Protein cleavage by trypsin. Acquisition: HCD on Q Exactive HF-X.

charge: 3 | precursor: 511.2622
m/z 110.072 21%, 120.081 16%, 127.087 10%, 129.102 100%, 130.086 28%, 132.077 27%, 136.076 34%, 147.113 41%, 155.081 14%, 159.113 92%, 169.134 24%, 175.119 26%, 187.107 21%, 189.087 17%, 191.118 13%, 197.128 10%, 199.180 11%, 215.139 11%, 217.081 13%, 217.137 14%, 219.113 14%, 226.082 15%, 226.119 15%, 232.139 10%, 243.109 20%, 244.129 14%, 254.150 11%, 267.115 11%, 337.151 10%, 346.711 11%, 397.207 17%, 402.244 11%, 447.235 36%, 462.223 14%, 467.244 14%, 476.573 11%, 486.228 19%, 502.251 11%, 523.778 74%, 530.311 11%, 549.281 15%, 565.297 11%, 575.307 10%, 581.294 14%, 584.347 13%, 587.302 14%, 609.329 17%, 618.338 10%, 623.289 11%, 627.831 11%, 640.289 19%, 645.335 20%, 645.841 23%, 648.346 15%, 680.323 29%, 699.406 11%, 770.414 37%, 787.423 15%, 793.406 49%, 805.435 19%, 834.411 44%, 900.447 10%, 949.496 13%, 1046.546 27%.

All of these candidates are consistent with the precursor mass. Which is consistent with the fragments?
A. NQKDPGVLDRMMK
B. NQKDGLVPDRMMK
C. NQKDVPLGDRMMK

A; NQKDPGVLDRMMK. Matched b and y fragment ions: 12 for A, 9 for B and 9 for C.

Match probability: 99%
Explained peaks:
- y1, 147.113
- y4, 565.297
- y5, 680.323
- y6, 793.406
- y6++, 397.207
- y8, 949.496
- y9, 1046.546
- y9++, 523.778
- y10++, 581.294
- y11++, 645.335
- b2, 243.109
- b4, 486.228
- y1-H2O, 129.102
- y1-NH3, 130.086
- b2-NH3, 226.082
- internal-PGV, 254.150
- y11++ iso1, 645.841